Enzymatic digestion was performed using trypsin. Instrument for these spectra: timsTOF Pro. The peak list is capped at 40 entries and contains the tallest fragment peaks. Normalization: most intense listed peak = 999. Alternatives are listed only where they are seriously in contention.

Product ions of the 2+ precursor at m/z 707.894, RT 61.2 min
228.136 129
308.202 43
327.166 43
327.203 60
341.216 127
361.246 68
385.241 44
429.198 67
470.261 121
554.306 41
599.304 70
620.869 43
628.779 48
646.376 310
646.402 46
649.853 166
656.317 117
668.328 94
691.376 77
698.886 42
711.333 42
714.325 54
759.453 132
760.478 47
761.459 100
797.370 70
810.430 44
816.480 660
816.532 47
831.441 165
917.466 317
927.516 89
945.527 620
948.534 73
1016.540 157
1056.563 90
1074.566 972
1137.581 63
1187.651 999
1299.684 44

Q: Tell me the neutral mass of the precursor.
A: Multiplying (m/z − 1.00728) by 2 gives a neutral mass of 1413.773 Da.

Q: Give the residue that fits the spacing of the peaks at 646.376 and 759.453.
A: Here the gap is 113.077, a match for leucine or isoleucine (L/I) with its residue mass of 113.084.

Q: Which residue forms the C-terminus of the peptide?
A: Lysine (K).

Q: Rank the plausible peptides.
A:
1. VQIEEGIGEVTLK, confident

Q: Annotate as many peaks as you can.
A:
361.246	y3
646.376	y6
759.453	y7
816.480	y8
945.527	y9
1074.566	y10
1187.651	y11
228.136	b2
341.216	b3
470.261	b4
599.304	b5
656.317	b6
927.516	y9-18
1056.563	y10-18
649.853	y12-17^2+
1137.581	b11-18
698.886	precursor-18^2+
429.198	internal IEEG

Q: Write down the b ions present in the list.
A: b2, b3, b4, b5 and b6.

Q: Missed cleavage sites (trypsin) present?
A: No, none.

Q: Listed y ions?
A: y3, y6, y7, y8, y9, y10 and y11.

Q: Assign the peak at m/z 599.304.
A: The peak at m/z 599.304 comes from b5, that is, the first 5 residues (VQIEE), charge 1+.